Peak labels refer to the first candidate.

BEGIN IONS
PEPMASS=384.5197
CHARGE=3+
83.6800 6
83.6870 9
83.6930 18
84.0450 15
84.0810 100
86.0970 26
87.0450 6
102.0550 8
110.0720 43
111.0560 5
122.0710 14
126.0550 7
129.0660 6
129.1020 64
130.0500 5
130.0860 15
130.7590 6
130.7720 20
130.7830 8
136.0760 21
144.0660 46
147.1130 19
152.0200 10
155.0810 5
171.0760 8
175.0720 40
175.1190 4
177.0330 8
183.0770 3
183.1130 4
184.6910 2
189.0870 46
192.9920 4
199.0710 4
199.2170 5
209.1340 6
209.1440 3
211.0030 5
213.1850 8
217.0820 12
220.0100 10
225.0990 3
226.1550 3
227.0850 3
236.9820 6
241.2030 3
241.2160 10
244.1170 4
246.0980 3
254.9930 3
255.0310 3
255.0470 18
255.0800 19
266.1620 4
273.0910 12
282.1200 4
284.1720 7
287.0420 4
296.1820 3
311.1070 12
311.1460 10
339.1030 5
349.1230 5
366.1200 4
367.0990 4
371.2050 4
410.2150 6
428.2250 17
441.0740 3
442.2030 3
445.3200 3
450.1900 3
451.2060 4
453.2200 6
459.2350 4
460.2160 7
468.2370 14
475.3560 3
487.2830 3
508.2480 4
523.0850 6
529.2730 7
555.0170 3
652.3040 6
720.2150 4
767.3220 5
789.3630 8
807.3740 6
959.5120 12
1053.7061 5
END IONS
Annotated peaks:
147.1130,y1
284.1720,y2
371.2050,y3
428.2250,y4
529.2730,y5
468.2370,y8++
217.0820,b2
460.2160,b4
129.1020,y1-H2O
130.0860,y1-NH3
266.1620,y2-H2O
410.2150,y4-H2O
459.2350,y8-H2O++
199.0710,b2-H2O
442.2030,b4-H2O
189.0870,a2
282.1200,int(GSH)
508.2480,int(TSRY)
84.0810,Imm-K-NH3
110.0720,Imm-H
136.0760,Imm-Y
ID: DTSRYTGSHK
Certainty: 99%
Other contenders: none found
Mass error: +0.5 ppm | Matched intensity: 42% | Backbone bonds with an ion: 7 of 9 | Source protein: Tubulin polymerization-promoting protein family member 3 (TPPP3, Q9BW30) | Stretches of unproven order: D1-T2, S3-R4

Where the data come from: The sample was obtained from Homo sapiens. Experimental condition: material: leukemic blasts; clinical group: acute myeloid leukemia; extract: MHC class I peptides. Data were acquired on peptides that had not been treated with a protease. Which instrument? Q Exactive HF.